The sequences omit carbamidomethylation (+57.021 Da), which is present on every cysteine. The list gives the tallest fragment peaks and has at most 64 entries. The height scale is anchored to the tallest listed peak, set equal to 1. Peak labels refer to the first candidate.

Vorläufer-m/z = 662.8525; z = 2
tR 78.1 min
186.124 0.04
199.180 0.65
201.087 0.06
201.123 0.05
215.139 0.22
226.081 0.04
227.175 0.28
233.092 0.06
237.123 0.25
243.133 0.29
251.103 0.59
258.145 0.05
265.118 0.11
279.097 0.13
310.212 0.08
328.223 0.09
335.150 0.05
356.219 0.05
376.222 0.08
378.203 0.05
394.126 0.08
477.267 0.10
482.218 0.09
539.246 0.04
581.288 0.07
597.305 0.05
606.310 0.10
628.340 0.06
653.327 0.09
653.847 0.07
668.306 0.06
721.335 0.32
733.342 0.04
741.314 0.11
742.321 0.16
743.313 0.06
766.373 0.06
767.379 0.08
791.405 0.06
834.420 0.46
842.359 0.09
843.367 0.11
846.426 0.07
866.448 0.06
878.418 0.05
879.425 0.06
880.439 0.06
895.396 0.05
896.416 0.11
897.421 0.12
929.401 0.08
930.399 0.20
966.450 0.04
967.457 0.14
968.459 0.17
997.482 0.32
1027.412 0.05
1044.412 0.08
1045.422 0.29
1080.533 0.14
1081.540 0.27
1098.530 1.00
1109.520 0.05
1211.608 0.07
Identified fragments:
376.222: y3 +TQK
477.267: y4 +T
606.310: y5 +Q[Deamidated]
721.335: y6 +D
834.420: y7 +L
997.482: y8 +Y
1098.530: y9 +T
1211.608: y10 +I
227.175: b2 +LI
328.223: b3 +T
258.145: y2-17
597.305: y10-18^2+
310.212: b3-18
199.180: a2
653.847: precursor-18^2+
215.139: internal IT
237.123: internal TY-28
265.118: internal TY
378.203: internal ITY
First choice: LITYLDQ[Deamidated]TTQK
Certainty: 98%
Runners-up: n/a
Theoretical neutral mass: 1323.6922 Da; Precursor error: -1.3 ppm; Share of listed intensity explained: 48%; Bond coverage: 8 of 10; Protein: Cullin-4B (CUL4B, Q13620); Residues: 428-438; Species: Homo sapiens; Measured neutral mass: 1323.690 Da; Residues whose order the peaks leave open: T9-K11

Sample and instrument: Taxon: Homo sapiens. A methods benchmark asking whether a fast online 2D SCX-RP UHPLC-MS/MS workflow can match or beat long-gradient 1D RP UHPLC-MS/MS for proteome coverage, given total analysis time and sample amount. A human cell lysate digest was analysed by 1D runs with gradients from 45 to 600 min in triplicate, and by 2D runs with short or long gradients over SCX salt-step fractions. The sample: run type: fraction series; material: cell lysate tryptic digest; method: 2D SCX-RP UHPLC-MS/MS, long gradients; fraction: SCX 10 mM salt step. Digest: trypsin. Fragmentation: HCD.